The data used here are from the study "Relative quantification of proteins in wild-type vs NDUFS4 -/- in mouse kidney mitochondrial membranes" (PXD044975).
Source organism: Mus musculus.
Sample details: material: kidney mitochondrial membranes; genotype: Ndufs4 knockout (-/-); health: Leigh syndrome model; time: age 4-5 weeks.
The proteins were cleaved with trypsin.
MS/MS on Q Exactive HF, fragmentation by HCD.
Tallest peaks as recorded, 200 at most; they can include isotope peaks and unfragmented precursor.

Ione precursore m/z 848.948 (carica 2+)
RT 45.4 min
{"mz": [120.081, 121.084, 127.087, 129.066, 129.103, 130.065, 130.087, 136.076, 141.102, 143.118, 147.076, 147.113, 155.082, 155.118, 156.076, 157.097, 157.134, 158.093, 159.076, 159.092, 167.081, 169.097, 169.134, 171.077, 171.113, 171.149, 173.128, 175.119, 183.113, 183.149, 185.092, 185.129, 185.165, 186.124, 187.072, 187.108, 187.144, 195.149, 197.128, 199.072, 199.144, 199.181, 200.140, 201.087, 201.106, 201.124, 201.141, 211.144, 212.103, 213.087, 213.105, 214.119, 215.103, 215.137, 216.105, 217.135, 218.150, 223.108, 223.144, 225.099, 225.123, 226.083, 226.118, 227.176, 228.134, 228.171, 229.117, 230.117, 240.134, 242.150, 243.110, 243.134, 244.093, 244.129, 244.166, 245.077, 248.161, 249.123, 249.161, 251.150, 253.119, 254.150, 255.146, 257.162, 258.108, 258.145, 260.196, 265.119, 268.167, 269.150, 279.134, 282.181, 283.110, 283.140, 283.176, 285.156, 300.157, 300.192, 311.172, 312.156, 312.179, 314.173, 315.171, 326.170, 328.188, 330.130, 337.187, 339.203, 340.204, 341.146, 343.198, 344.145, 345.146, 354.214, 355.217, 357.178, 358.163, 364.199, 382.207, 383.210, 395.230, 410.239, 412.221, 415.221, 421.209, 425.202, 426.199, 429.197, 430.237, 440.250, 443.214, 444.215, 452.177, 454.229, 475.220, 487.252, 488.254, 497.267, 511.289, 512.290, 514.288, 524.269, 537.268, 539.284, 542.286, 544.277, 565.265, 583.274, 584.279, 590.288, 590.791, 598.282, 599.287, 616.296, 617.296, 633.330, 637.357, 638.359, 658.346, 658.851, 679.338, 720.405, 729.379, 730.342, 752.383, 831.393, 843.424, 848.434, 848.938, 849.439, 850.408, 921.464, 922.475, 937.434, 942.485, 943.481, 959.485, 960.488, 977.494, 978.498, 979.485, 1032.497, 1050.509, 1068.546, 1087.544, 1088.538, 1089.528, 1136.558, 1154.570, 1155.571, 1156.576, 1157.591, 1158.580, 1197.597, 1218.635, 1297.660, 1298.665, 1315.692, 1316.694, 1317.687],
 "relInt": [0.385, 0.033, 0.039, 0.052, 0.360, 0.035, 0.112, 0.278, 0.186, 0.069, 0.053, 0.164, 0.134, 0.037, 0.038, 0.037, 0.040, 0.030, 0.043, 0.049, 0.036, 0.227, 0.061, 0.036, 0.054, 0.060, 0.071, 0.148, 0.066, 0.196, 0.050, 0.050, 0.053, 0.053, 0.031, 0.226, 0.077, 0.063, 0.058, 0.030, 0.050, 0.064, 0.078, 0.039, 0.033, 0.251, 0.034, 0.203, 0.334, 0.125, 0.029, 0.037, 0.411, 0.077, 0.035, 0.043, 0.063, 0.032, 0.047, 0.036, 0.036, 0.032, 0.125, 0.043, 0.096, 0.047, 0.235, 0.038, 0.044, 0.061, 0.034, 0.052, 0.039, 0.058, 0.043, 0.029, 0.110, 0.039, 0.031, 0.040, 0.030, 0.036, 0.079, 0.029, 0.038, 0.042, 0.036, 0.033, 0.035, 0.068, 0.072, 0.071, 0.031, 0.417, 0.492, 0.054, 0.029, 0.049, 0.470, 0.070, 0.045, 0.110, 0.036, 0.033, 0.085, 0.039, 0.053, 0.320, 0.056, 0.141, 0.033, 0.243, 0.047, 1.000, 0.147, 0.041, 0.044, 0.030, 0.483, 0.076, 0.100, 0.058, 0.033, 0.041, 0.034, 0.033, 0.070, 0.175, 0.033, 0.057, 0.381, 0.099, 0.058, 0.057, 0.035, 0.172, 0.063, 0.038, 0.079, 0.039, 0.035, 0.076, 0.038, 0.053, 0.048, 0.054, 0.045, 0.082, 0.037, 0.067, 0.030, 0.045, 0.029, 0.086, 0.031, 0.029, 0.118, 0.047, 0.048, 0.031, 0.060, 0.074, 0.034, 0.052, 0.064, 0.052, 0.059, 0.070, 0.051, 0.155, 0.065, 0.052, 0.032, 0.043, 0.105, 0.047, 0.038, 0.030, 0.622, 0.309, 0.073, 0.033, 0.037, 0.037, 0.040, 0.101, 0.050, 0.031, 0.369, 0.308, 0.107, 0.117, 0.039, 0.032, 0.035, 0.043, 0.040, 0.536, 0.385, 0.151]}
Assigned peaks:
- 120.081: immonium F
- 121.084: immonium F M+1
- 129.103: y1-H2O
- 130.087: y1-NH3
- 141.102: a2
- 147.113: y1
- 169.097: b2
- 212.103: internal PGG
- 213.105: internal PGG M+1
- 214.119: internal GGV
- 226.118: b3
- 248.161: y2
- 254.150: internal GVP
- 255.146: a4
- 283.140: b4
- 311.172: internal PGGV
- 339.203: internal PLQ
- 340.204: internal PLQ M+1
- 341.146: internal PQD
- 354.214: a5
- 355.217: a5 M+1
- 357.178: internal QDL
- 358.163: internal DLE
- 364.199: b5-H2O
- 382.207: b5
- 383.210: b5 M+1
- 395.230: y3
- 454.229: internal PQDL
- 524.269: y4
- 544.277: y9-H2O^2
- 583.274: internal PQDLE
- 584.279: internal PQDLE M+1
- 637.357: y5
- 638.359: y5 M+1
- 658.346: y11^2
- 658.851: y11^2 M+1
- 679.338: internal PLQPQD
- 720.405: b8
- 730.342: internal PQDLEF
- 752.383: y6
- 959.485: y8-H2O
- 960.488: y8-H2O M+1
- 977.494: y8
- 978.498: y8 M+1
- 1087.544: y9-H2O
- 1218.635: y10
- 1315.692: y11
- 1316.694: y11 M+1
- 1317.687: y11 M+2
Peptide matches: {"APGGVPLQPQDLEFTK": "99%"}
Modifications: none | Molecular formula: C77H121N19O24 | Monoisotopic mass: 1695.8832 Da | Explained intensity: 43% | Backbone bonds with an ion: 12 of 15 | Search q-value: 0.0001 | Protein: Cytochrome b-c1 complex subunit 2, mitochondrial (Uqcrc2, Q9DB77) | Observed mass: 1695.881 Da | Specificity: one end was not made by the enzyme | Residues whose order the peaks leave open: A1-P2, L7-Q8, P9-Q10